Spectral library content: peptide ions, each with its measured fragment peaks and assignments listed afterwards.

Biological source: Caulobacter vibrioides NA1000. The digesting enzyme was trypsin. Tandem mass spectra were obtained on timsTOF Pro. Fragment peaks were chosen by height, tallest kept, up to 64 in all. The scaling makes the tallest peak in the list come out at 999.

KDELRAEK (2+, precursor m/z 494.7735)
227.101	16	b2-NH3
265.120	15	?
347.191	22	y3
373.171	15	b3
376.697	12	?
382.206	11	?
399.228	12	?
408.242	10	?
413.203	11	b7-NH3 2+
421.720	33	b7 2+
430.233	10	?
441.799	36	?
463.264	11	?
463.738	12	?
473.763	10	?
474.263	12	?
477.270	19	?
486.247	19	b4
503.290	16	y4
514.259	28	internal DELR
600.301	12	?
616.334	11	?
616.377	109	y5
642.355	16	b5
668.363	11	?
685.395	18	a6
686.342	23	?
713.386	12	b6
715.352	12	?
727.407	29	y6-H2O
732.359	95	?
742.333	22	?
745.420	203	y6
759.439	11	?
825.397	20	b7-NH3
842.426	168	b7
860.446	441	y7
870.429	13	?
954.497	70	?
970.518	247	?
988.541	999	prec
Reliability: confident